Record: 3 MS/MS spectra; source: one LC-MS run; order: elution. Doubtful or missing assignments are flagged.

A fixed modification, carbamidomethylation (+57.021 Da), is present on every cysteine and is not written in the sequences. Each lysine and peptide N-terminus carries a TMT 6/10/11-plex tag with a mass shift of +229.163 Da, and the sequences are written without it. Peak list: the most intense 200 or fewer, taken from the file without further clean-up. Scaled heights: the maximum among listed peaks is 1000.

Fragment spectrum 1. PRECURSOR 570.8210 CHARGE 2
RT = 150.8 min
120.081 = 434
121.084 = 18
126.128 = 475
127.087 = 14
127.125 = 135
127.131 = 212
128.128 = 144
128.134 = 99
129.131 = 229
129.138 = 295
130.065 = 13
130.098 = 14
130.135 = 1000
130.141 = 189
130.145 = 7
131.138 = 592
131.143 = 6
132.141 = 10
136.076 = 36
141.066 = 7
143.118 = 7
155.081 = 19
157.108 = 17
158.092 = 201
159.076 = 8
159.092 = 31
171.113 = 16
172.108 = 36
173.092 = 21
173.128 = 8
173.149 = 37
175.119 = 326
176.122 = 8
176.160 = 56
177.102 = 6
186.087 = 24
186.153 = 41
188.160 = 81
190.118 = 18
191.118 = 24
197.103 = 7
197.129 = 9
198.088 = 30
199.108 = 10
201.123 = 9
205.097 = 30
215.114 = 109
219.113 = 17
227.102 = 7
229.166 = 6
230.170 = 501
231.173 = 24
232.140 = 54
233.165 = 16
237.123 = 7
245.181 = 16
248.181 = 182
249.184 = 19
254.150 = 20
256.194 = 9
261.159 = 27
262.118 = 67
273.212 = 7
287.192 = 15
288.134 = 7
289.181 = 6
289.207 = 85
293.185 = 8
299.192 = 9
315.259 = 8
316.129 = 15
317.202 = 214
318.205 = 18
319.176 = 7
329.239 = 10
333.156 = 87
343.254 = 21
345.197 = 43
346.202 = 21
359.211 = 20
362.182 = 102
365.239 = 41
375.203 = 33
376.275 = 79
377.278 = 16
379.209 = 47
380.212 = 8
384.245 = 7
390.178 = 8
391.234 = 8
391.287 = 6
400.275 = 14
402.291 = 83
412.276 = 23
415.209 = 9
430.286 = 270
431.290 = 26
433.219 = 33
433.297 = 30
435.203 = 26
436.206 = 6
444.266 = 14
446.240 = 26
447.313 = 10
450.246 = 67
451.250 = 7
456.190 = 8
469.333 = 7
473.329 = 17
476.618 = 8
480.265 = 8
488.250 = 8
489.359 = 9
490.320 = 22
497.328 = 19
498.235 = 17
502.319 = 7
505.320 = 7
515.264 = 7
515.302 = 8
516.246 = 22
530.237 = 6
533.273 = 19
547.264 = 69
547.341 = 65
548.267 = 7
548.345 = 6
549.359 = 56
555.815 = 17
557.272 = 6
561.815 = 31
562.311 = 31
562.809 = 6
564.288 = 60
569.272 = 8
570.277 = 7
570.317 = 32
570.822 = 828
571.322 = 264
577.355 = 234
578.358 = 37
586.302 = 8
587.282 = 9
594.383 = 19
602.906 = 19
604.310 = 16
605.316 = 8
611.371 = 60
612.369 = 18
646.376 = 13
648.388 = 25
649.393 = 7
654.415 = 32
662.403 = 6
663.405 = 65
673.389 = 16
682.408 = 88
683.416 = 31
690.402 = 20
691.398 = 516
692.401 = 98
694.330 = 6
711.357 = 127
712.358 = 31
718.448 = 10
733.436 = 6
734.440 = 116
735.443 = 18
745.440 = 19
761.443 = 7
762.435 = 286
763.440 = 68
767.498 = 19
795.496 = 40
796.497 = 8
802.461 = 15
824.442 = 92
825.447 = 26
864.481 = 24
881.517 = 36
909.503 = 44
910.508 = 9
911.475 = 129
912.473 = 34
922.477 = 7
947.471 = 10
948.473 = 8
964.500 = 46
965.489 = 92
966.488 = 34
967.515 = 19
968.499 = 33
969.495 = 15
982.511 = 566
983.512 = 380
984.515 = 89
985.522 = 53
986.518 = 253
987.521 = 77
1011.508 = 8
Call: SLFNAFGR [firm]
Modified residues: only the fixed ones
Elemental formula: C50[13C]4H82N13[15N]O13
Peptide ends: one end was not made by the enzyme
Peaks accounted for:
* 120.08 = immonium F
* 121.08 = immonium F iso1
* 126.13 = tag reporter
* 127.13 = tag reporter
* 127.13 = tag reporter
* 128.13 = tag reporter
* 128.13 = tag reporter
* 129.13 = tag reporter
* 129.14 = tag reporter
* 130.14 = tag reporter
* 130.14 = tag reporter
* 130.15 = tag reporter
* 131.14 = tag reporter
* 131.14 = tag reporter
* 132.14 = tag reporter iso1
* 157.11 = y1-H2O
* 158.09 = y1-NH3
* 175.12 = y1
* 176.12 = y1 iso1
* 177.10 = int(FG-CO)
* 186.09 = int(NA)
* 191.12 = int(AF-CO)
* 205.10 = int(FG)
* 215.11 = y2-NH3
* 219.11 = int(AF)
* 230.17 = cleaved tag
* 231.17 = cleaved tag iso1
* 232.14 = y2
* 233.17 = int(LF-CO)
* 261.16 = int(LF)
* 262.12 = int(FN)
* 289.21 = a1
* 317.20 = b1
* 318.21 = b1 iso1
* 333.16 = int(FNA)
* 362.18 = y3-NH3
* 375.20 = int(LFN)
* 379.21 = y3
* 380.21 = y3 iso1
* 390.18 = int(NAFG)
* 402.29 = a2
* 412.28 = b2-H2O
* 430.29 = b2
* 431.29 = b2 iso1
* 433.22 = y4-NH3
* 446.24 = int(LFNA)
* 450.25 = y4
* 451.25 = y4 iso1
* 547.26 = y5-NH3
* 548.27 = y5-NH3 iso1
* 549.36 = a3
* 561.82 = parent-H2O^2
* 562.31 = parent-NH3^2
* 562.81 = parent-NH3^2 iso1
* 564.29 = y5
* 570.82 = parent^2
* 571.32 = parent^2 iso1
* 577.36 = b3
* 578.36 = b3 iso1
* 663.41 = a4
* 673.39 = b4-H2O
* 691.40 = b4
* 692.40 = b4 iso1
* 694.33 = y6-NH3
* 711.36 = y6
* 712.36 = y6 iso1
* 734.44 = a5
* 735.44 = a5 iso1
* 762.44 = b5
* 763.44 = b5 iso1
* 824.44 = y7
* 825.45 = y7 iso1
* 909.50 = b6
* 910.51 = b6 iso1

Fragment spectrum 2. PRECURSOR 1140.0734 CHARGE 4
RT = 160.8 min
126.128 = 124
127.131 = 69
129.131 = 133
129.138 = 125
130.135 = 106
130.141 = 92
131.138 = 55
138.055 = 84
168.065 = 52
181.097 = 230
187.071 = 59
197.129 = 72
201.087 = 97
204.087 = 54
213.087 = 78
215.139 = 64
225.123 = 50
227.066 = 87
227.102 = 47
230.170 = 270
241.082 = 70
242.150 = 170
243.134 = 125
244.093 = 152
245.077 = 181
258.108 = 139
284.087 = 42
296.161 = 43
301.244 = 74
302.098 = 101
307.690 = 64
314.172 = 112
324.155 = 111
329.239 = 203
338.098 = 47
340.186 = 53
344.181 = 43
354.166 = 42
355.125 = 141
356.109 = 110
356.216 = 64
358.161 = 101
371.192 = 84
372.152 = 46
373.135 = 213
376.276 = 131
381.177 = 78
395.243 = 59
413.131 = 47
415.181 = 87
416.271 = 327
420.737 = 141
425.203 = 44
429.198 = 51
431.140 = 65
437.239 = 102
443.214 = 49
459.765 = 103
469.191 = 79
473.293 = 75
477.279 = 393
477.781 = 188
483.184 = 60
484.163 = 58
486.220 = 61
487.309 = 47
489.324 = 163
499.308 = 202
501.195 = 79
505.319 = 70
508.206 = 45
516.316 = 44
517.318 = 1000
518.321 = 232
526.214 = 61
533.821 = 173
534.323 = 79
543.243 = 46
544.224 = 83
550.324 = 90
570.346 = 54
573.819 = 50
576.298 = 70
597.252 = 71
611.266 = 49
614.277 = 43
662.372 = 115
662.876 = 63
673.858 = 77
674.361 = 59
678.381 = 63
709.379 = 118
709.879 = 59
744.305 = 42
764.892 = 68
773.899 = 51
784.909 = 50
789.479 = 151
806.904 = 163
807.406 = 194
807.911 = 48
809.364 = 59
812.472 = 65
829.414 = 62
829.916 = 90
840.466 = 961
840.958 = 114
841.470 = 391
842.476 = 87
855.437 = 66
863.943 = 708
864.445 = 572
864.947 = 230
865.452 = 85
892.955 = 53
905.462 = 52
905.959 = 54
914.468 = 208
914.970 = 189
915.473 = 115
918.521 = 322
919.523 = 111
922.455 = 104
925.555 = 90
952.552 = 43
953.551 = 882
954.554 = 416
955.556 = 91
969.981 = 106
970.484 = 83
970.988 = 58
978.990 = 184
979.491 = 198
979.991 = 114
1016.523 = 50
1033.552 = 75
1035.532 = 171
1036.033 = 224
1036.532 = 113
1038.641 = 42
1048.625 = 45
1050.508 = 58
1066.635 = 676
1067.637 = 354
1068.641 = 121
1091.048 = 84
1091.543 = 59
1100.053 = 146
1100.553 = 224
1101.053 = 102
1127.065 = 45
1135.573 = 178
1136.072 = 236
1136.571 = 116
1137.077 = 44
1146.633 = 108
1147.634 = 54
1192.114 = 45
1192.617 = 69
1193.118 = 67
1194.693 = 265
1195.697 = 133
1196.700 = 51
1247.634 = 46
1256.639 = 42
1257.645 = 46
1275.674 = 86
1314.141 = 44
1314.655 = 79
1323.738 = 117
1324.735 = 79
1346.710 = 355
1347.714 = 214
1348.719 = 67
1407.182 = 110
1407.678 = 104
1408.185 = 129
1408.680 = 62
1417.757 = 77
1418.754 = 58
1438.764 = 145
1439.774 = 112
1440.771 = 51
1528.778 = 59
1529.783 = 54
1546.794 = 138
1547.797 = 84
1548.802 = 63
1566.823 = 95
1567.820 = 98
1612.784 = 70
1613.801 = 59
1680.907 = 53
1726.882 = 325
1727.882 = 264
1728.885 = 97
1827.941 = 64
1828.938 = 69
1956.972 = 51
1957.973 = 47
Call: VSTPPELLQEDQLGEDELAELETPM[+15.9949]EAAELDEQREK isolated at M+1 [fair]; or VSTPPELLQEDQLGEDELAELETP[+15.9949]MEAAELDEQREK isolated at M+1 [speculative]
Peaks accounted for for the first candidate:
* 126.13 = tag reporter
* 127.13 = tag reporter
* 129.13 = tag reporter
* 129.14 = tag reporter
* 130.14 = tag reporter
* 130.14 = tag reporter
* 131.14 = tag reporter
* 187.07 = int(GE)
* 201.09 = int(AE)
* 215.14 = int(EL-CO)
* 225.12 = int(EL-H2O)
* 227.07 = int(ED-H2O)
* 227.10 = int(PE)
* 230.17 = cleaved tag
* 242.15 = int(LQ)
* 243.13 = int(EL)
* 244.09 = int(DQ)
* 245.08 = int(ED)
* 258.11 = int(QE)
* 284.09 = int(GED-H2O)
* 296.16 = int(TPP)
* 301.24 = a1
* 302.10 = int(GED)
* 314.17 = int(ELA)
* 324.16 = int(PPE)
* 329.24 = b1
* 340.19 = int(PEL)
* 344.18 = int(LET)
* 355.13 = int(QED-H2O)
* 356.22 = int(ELL)
* 358.16 = int(DEL)
* 371.19 = int(LQE)
* 373.14 = int(QED)
* 376.28 = y1
* 395.24 = y4^2
* 415.18 = int(LGED)
* 416.27 = b2
* 425.20 = int(TPPE)
* 429.20 = int(DELA)
* 431.14 = int(GEDE)
* 437.24 = int(PPEL)
* 443.21 = int(ELAE)
* 459.77 = y5^2
* 486.22 = int(LQED)
* 487.31 = y2-H2O
* 489.32 = a3
* 499.31 = b3-H2O
* 501.20 = int(QEDQ)
* 505.32 = y2
* 517.32 = b3
* 518.32 = b3 iso1
* 550.32 = int(PPELL)
* 573.82 = y7^2
* 673.86 = y9^2
* 674.36 = y9^2 iso1
* 678.38 = int(PPELLQ)
* 709.38 = y10^2
* 709.88 = y10^2 iso1
* 764.89 = y11-H2O^2
* 773.90 = y11^2
* 789.48 = y4
* 812.47 = a6
* 840.47 = b6
* 841.47 = b6 iso1
* 842.48 = b6 iso2
* 918.52 = y5
* 919.52 = y5 iso1
* 925.56 = a7
* 953.55 = b7
* 954.55 = b7 iso1
* 955.56 = b7 iso2
* 1016.52 = y6-NH3
* 1033.55 = y6
* 1038.64 = a8
* 1048.63 = b8-H2O
* 1066.64 = b8
* 1067.64 = b8 iso1
* 1068.64 = b8 iso2
* 1146.63 = y7
* 1147.63 = y7 iso1
* 1194.69 = b9
* 1195.70 = b9 iso1
* 1196.70 = b9 iso2
* 1275.67 = y8
* 1323.74 = b10
* 1324.74 = b10 iso1
* 1346.71 = y9
* 1347.71 = y9 iso1
* 1348.72 = y9 iso2
* 1417.76 = y10
* 1418.75 = y10 iso1
* 1438.76 = b11
* 1439.77 = b11 iso1
* 1440.77 = b11 iso2
* 1528.78 = y11-H2O
* 1529.78 = y11-H2O iso1
* 1546.79 = y11
* 1547.80 = y11 iso1
* 1548.80 = y11 iso2
* 1566.82 = b12
* 1567.82 = b12 iso1
* 1726.88 = y13-CH4SO
* 1727.88 = y13-CH4SO iso1
* 1728.89 = y13-CH4SO iso2
* 1827.94 = y14-CH4SO
* 1828.94 = y14-CH4SO iso1
* 1956.97 = y15-CH4SO
* 1957.97 = y15-CH4SO iso1

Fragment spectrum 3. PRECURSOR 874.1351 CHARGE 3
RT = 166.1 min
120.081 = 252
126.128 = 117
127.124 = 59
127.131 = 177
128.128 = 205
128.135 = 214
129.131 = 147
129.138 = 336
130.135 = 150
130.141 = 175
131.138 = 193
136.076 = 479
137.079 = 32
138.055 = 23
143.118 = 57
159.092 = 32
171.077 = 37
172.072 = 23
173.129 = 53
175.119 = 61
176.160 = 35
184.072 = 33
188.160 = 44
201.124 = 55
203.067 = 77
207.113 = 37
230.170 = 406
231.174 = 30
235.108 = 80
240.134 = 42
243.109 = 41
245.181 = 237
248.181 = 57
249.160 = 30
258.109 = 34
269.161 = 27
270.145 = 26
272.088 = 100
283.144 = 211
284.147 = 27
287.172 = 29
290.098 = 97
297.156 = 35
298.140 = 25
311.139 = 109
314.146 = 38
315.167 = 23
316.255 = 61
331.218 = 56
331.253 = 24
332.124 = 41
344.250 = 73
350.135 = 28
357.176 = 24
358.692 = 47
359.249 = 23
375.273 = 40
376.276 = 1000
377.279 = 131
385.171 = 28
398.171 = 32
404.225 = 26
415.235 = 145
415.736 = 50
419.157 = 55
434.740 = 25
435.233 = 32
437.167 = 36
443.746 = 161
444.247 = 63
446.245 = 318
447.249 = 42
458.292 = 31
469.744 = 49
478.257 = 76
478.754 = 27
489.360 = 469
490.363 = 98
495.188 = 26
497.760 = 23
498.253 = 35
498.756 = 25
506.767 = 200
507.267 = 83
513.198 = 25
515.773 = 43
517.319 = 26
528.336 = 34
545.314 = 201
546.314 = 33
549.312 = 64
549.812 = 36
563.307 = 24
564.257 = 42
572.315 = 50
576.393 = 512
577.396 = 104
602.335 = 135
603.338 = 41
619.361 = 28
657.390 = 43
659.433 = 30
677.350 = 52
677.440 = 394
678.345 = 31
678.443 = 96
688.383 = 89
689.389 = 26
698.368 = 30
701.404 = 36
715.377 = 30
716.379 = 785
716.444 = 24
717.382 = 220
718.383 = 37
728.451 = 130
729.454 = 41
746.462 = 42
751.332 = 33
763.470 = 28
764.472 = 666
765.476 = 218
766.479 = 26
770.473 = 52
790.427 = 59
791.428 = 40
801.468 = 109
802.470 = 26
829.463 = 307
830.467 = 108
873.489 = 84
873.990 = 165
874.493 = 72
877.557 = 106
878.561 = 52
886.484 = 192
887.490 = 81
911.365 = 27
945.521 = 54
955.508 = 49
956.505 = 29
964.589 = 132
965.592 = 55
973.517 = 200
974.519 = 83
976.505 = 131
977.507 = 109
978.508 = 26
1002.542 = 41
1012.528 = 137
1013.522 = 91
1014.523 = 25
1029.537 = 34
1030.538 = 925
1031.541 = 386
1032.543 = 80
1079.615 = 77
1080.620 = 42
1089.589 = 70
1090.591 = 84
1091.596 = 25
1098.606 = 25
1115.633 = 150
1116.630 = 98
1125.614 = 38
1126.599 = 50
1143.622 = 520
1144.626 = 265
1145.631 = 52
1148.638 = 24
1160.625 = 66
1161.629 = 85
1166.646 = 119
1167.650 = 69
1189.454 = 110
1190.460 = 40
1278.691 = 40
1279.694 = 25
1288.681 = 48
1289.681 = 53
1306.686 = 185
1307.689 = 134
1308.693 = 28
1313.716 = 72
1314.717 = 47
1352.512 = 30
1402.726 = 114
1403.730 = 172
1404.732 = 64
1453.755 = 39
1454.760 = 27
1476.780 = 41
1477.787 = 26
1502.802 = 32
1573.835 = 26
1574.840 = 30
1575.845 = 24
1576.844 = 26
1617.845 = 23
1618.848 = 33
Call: TDVGNLGSGIYFSDSLSTSIK isolated at M+1 [firm]
Modified residues: only the fixed ones
Elemental formula: C110[13C]8H189N25[15N]2O39
Peaks accounted for:
* 120.08 = immonium F
* 126.13 = tag reporter
* 127.12 = tag reporter
* 127.13 = tag reporter
* 128.13 = tag reporter
* 128.14 = tag reporter
* 129.13 = tag reporter
* 129.14 = tag reporter
* 130.14 = tag reporter
* 130.14 = tag reporter
* 131.14 = tag reporter
* 136.08 = immonium Y
* 137.08 = immonium Y iso1
* 172.07 = int(GN)
* 173.13 = int(SL-CO)
* 201.12 = int(SL)
* 203.07 = int(SD)
* 207.11 = int(FS-CO)
* 230.17 = cleaved tag
* 231.17 = cleaved tag iso1
* 235.11 = int(FS)
* 245.18 = y2^2
* 272.09 = int(SDS-H2O)
* 283.14 = int(YF-CO)
* 284.15 = int(YF-CO) iso1
* 290.10 = int(SDS)
* 311.14 = int(YF)
* 315.17 = int(LGSG)
* 331.22 = b1
* 332.12 = int(FSD-H2O)
* 350.14 = int(FSD)
* 359.25 = y1-NH3
* 376.28 = y1
* 377.28 = y1 iso1
* 398.17 = int(YFS)
* 437.17 = int(FSDS)
* 446.25 = b2
* 447.25 = b2 iso1
* 489.36 = y2
* 490.36 = y2 iso1
* 513.20 = int(YFSD)
* 517.32 = a3
* 545.31 = b3
* 546.31 = b3 iso1
* 576.39 = y3
* 577.40 = y3 iso1
* 602.34 = b4
* 603.34 = b4 iso1
* 659.43 = y4-H2O
* 677.44 = y4
* 678.44 = y4 iso1
* 688.38 = a5
* 689.39 = a5 iso1
* 698.37 = b5-H2O
* 716.38 = b5
* 717.38 = b5 iso1
* 718.38 = b5 iso2
* 746.46 = y5-H2O
* 764.47 = y5
* 765.48 = y5 iso1
* 766.48 = y5 iso2
* 801.47 = a6
* 802.47 = a6 iso1
* 829.46 = b6
* 830.47 = b6 iso1
* 877.56 = y6
* 878.56 = y6 iso1
* 886.48 = b7
* 887.49 = b7 iso1
* 945.52 = a8
* 955.51 = b8-H2O
* 956.51 = b8-H2O iso1
* 964.59 = y7
* 965.59 = y7 iso1
* 973.52 = b8
* 974.52 = b8 iso1
* 1002.54 = a9
* 1012.53 = b9-H2O
* 1013.52 = b9-H2O iso1
* 1014.52 = b9-H2O iso2
* 1029.54 = y18-NH3^2
* 1030.54 = b9
* 1031.54 = b9 iso1
* 1032.54 = b9 iso2
* 1079.62 = y8
* 1080.62 = y8 iso1
* 1115.63 = a10
* 1116.63 = a10 iso1
* 1125.61 = b10-H2O
* 1126.60 = b10-NH3
* 1143.62 = b10
* 1144.63 = b10 iso1
* 1145.63 = b10 iso2
* 1148.64 = y9-H2O
* 1166.65 = y9
* 1167.65 = y9 iso1
* 1278.69 = a11
* 1279.69 = a11 iso1
* 1288.68 = b11-H2O
* 1289.68 = b11-H2O iso1
* 1306.69 = b11
* 1307.69 = b11 iso1
* 1308.69 = b11 iso2
* 1313.72 = y10
* 1314.72 = y10 iso1
* 1453.76 = b12
* 1454.76 = b12 iso1
* 1476.78 = y11
* 1477.79 = y11 iso1

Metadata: Taxonomy: Homo sapiens. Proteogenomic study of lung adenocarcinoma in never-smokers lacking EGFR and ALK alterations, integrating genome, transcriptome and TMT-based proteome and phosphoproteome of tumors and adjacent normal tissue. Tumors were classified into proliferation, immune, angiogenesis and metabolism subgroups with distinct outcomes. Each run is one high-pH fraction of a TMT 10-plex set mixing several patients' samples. Sample conditions: material: lung tissue; clinical group: never-smoker lung adenocarcinoma without EGFR or ALK alteration; extract: tryptic peptides, high-pH reversed-phase fraction, global proteome; fraction: 2. The proteins underwent trypsin digestion. The spectra come from Q Exactive, and fragmentation was by HCD.